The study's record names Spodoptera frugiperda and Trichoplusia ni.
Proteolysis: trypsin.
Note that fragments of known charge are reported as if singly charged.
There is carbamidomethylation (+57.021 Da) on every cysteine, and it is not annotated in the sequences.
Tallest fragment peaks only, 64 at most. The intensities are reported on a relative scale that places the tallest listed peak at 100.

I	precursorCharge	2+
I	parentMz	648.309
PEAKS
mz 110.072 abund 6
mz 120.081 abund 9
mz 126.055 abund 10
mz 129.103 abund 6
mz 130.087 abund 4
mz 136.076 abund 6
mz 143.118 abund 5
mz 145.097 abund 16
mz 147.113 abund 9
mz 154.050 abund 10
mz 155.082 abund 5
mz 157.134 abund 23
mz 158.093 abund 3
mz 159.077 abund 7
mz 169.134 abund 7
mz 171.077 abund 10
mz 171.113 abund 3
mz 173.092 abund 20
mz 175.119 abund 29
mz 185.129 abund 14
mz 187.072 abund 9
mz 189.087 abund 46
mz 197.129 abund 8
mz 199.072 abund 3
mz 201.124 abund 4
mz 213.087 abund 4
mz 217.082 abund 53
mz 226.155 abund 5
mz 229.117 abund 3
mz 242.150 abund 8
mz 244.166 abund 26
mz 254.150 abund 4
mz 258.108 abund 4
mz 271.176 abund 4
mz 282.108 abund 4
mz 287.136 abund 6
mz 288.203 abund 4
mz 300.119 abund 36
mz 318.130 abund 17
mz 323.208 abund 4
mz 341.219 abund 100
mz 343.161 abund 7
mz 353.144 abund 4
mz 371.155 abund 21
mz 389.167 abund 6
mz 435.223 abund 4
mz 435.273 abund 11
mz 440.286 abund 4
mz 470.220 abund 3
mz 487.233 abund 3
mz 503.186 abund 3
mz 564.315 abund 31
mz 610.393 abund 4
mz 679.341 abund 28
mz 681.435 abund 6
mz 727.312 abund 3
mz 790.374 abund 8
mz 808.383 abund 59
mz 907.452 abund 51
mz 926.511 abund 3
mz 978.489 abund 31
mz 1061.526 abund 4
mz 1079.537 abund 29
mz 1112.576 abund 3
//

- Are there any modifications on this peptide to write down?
  No modifications to list.

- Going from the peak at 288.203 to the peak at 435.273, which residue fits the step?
  With a residue mass of 147.068, phenylalanine (F) matches the gap of 147.070.

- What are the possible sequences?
  1. SETAVEDEFIR 0.99

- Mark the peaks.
  - y1+, 175.12
- y2+, 288.20
- y3+, 435.27
- y4+, 564.32
- y5+, 679.34
- y6+, 808.38
- y7+, 907.45
- y8+, 978.49
- y9+, 1079.54
- b2+, 217.08
- b3+, 318.13
- b4+, 389.17
- y1-NH3+, 158.09
- y2-NH3+, 271.18
- y6-H2O+, 790.37
- y9-H2O+, 1061.53
- b2-H2O+, 199.07
- b3-H2O+, 300.12
- b4-H2O+, 371.16
- b5-H2O+, 470.22
- a2+, 189.09
- int AV-CO, 143.12
- int TA-CO, 145.10
- int TA-H2O, 155.08
- int AV, 171.11
- int TA, 173.09
- int VE-CO, 201.12
- int VE, 229.12
- immonium F, 120.08